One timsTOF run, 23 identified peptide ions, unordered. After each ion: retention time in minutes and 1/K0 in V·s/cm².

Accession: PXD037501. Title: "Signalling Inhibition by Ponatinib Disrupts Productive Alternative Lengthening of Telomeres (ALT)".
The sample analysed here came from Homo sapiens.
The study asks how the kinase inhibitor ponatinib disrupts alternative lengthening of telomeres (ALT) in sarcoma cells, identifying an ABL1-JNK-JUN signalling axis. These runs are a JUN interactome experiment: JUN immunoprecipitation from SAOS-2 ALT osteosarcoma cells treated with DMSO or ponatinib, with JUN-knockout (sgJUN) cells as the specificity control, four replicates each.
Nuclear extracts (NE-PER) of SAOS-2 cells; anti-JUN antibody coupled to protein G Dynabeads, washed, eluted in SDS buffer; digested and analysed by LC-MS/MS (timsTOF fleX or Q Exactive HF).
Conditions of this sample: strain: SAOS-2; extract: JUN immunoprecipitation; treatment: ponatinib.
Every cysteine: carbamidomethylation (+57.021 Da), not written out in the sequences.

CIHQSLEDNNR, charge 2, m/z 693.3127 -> 1/K0 0.889, RT 11.3 min
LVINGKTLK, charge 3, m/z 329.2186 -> 1/K0 0.705, RT 20.5 min
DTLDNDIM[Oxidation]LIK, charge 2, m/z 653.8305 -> 1/K0 0.908, RT 60.7 min
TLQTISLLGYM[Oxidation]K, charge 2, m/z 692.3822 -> 1/K0 0.964, RT 61.0 min
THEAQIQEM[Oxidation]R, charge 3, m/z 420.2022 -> 1/K0 0.688, RT 7.9 min
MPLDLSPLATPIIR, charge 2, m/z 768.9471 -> 1/K0 0.991, RT 80.7 min
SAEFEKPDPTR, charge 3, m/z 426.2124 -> 1/K0 0.714, RT 15.9 min
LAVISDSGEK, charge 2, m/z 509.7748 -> 1/K0 0.798, RT 22.4 min
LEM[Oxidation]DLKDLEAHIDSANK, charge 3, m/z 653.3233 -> 1/K0 0.834, RT 46.5 min
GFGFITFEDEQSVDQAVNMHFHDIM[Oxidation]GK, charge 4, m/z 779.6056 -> 1/K0 0.933, RT 78.5 min
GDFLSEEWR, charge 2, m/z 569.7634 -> 1/K0 0.837, RT 53.1 min
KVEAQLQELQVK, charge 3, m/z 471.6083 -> 1/K0 0.738, RT 30.3 min
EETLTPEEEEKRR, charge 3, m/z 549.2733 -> 1/K0 0.759, RT 12.9 min
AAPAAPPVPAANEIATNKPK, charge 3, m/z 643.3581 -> 1/K0 0.941, RT 34.4 min
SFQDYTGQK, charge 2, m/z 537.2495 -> 1/K0 0.803, RT 19.5 min
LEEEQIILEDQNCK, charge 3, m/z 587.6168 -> 1/K0 0.809, RT 44.1 min
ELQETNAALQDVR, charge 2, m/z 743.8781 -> 1/K0 0.955, RT 33.8 min
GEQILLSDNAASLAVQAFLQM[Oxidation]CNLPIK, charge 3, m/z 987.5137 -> 1/K0 1.083, RT 89.8 min
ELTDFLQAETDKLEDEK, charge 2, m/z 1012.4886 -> 1/K0 1.124, RT 74.1 min
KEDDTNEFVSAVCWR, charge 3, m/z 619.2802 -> 1/K0 0.856, RT 53.2 min
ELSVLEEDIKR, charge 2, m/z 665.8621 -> 1/K0 0.932, RT 38.4 min
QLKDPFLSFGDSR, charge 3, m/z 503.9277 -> 1/K0 0.783, RT 59.0 min
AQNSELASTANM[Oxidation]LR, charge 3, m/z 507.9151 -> 1/K0 0.800, RT 29.1 min